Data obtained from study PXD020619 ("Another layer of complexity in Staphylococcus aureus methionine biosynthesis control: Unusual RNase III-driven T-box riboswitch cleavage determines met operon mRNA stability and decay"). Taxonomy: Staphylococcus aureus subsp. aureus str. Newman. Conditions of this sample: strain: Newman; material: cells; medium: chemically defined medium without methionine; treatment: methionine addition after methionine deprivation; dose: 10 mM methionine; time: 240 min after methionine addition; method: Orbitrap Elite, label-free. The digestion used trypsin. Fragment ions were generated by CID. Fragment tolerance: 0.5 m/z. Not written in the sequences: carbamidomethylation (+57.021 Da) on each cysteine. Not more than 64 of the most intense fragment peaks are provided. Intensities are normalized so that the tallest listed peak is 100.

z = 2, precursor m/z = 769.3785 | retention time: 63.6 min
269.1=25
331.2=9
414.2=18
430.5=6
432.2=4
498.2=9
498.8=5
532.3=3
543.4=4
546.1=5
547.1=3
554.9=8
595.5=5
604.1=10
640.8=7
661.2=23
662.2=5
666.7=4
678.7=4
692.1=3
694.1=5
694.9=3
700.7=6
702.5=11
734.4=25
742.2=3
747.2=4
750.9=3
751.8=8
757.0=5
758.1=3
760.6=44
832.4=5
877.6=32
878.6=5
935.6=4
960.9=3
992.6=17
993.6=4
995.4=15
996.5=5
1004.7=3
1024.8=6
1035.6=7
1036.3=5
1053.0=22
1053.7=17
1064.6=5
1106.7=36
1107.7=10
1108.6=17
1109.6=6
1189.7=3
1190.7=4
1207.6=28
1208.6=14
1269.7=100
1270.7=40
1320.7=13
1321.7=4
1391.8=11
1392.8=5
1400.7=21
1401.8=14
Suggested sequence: HMYNDGNYLVLAK, secure, 99%
PTMs: none; Molecular formula: C69H104N18O20S; Matched intensity: 75%; Neutral mass: 1536.742 Da
Fragment annotation:
269.1 → b2+
331.2 → y3+
414.2 → b3-H2O+
430.5 → y4+
432.2 → b3+
498.2 → b8++
543.4 → y5+
546.1 → b4+
554.9 → b9++
661.2 → b5+
662.2 → b5+ isotope
760.6 → parent-H2O++
832.4 → b7+
877.6 → y8+
878.6 → y8+ isotope
992.6 → y9+
993.6 → y9+ isotope
995.4 → b8+
996.5 → b8+ isotope
1106.7 → y10+
1107.7 → y10+ isotope
1108.6 → b9+
1109.6 → b9+ isotope
1189.7 → b10-H2O+
1190.7 → b10-NH3+
1207.6 → b10+
1208.6 → b10+ isotope
1269.7 → y11+
1270.7 → y11+ isotope
1320.7 → b11+
1321.7 → b11+ isotope
1391.8 → b12+
1392.8 → b12+ isotope
1400.7 → y12+
1401.8 → y12+ isotope